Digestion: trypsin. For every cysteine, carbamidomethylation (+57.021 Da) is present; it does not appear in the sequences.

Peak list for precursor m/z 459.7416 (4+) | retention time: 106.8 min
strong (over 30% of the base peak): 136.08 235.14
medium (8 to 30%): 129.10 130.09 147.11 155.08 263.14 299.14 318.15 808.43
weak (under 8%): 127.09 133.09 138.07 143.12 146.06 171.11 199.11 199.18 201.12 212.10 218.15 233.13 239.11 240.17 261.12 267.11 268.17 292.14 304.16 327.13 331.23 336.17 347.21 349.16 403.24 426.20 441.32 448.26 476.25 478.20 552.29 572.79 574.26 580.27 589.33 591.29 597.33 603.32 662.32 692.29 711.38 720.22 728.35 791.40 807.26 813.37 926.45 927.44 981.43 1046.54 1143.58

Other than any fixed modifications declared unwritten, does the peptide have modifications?
No reportable modification.

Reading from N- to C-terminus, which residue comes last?
Lysine, written K.

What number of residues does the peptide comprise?
It contains 16 residues.

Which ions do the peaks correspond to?
147.11 = y(1)+, 218.15 = y(2)+, 331.23 = y(3)+, 597.33 = y(5)+, 711.38 = y(6)+, 808.43 = y(7)+, 1046.54 = y(9)+, 1143.58 = y(10)+, 263.14 = b(2)+, 426.20 = b(3)+, 580.27 = b(5)+, 129.10 = y(1)-H2O+, 130.09 = y(1)-NH3+, 201.12 = y(2)-NH3+, 791.40 = y(7)-NH3+, 235.14 = a(2)+, 552.29 = a(5)+, 127.09 = internal-PG-CO, 143.12 = internal-GL-CO, 155.08 = internal-PG, 171.11 = internal-GL, 199.11 = internal-PT, 212.10 = internal-PN, 233.13 = internal-YP-CO, 239.11 = internal-TH, 261.12 = internal-YP, 267.11 = internal-HE, 268.17 = internal-PGL, 299.14 = internal-YY-CO, 318.15 = internal-YPG, 327.13 = internal-YY, 336.17 = internal-PTH, 349.16 = internal-HPN, 478.20 = internal-PNHE, 591.29 = internal-PNHEL, 603.32 = internal-PGLPTH, 662.32 = internal-PNHELA, 136.08 = immonium Y

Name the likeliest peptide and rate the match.
VYYPGLPTHPNHELAK
Est. probability: 0.99

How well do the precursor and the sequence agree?
The calculated m/z equals 459.7414; accordingly, the error equals +0.4 ppm.